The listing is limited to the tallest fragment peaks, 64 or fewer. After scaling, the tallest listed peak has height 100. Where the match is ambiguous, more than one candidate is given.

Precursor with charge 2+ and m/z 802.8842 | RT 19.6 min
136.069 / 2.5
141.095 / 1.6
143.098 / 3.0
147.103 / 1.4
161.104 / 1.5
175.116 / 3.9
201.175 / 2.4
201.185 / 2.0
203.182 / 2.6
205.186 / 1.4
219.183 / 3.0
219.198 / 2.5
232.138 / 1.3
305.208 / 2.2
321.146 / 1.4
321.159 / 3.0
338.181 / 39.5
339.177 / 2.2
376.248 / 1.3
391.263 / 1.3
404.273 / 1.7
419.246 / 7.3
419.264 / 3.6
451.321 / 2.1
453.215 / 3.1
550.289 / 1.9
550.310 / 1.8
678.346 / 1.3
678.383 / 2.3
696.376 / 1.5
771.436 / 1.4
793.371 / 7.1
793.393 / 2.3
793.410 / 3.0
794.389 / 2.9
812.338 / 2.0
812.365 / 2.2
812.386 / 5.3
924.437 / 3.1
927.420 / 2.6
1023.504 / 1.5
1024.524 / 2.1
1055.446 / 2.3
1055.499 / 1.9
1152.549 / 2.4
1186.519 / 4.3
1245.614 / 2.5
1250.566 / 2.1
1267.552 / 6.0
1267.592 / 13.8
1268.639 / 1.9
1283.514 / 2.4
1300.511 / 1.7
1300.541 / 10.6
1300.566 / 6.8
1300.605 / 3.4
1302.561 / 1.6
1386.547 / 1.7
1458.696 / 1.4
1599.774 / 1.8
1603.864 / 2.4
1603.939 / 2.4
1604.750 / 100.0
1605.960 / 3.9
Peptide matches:
1. (itraq8)-NMQDMVEDYR, 0.99
Molecular formula: C59[13C]7H105N18[15N]O23S2 | Error: +16.3 ppm | Matched intensity: 25% | Bonds covered: 8 of 9 | Protein match: Keratin, type II cytoskeletal 1 (KRT1, P04264) | Neutral mass: 1603.754 Da | Residues whose order the peaks leave open: N1-M2
Identified fragments:
m/z 175.116: y(1)+
m/z 321.159: y(2)-NH3+
m/z 338.181: y(2)+
m/z 391.263: a(1)+
m/z 453.215: y(3)+
m/z 550.289: b(2)+
m/z 678.346: b(3)+
m/z 793.371: b(4)+
m/z 812.365: y(6)+
m/z 924.437: b(5)+
m/z 1023.504: b(6)+
m/z 1055.446: y(8)+
m/z 1152.549: b(7)+
m/z 1267.552: b(8)+

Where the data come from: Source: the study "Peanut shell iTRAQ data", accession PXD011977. Sample source (organism): Arachis hypogaea. Conditions of this sample: run type: fraction series; material: shell; extract: high-pH reversed-phase peptide fraction; itraq channels: mixed treatment conditions. The proteins underwent trypsin digestion. Which instrument? TripleTOF 5600.